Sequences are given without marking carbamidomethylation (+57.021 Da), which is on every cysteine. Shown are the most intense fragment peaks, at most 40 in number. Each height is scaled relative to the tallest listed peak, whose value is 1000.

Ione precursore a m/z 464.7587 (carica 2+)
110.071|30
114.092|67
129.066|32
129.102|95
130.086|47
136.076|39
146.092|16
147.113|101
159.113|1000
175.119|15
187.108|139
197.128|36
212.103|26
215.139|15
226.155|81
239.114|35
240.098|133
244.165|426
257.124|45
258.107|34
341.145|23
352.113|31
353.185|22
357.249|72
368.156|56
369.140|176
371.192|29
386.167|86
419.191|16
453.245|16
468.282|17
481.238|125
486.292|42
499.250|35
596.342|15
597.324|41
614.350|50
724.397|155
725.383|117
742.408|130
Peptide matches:
1) SVQQELPK - 99%
PTMs: none; Calculated mass: 927.5025 Da; Precursor error: +0.3 ppm; Cleavages seen: 6 of 7; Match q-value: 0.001; Precursor neutral mass: 927.503 Da; Order not shown by the fragments: S1-V2
Ions assigned:
147.113	y1
244.165	y2
357.249	y3
486.292	y4
614.350	y5
742.408	y6
187.108	b2
129.102	y1-H2O
130.086	y1-NH3
226.155	y2-H2O
468.282	y4-H2O
596.342	y5-H2O
597.324	y5-NH3
724.397	y6-H2O
725.383	y6-NH3
159.113	a2
240.098	internal-QE-H2O
257.124	internal-QQ
258.107	internal-QE
353.185	internal-QEL-H2O
368.156	internal-QQE-H2O
371.192	internal-QEL
386.167	internal-QQE
499.250	internal-QQEL

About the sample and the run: Species in the dataset: Spodoptera frugiperda and Trichoplusia ni. Recorded for this sample: strain: Sf21; material: cells; extract: tryptic peptides, high pH reversed-phase prefractionated; method: MaxQuant Andromeda peak list, HCD FTMS. The digest was prepared with trypsin. Processing: isotope clusters collapsed and converted to charge 1; other peaks left as measured.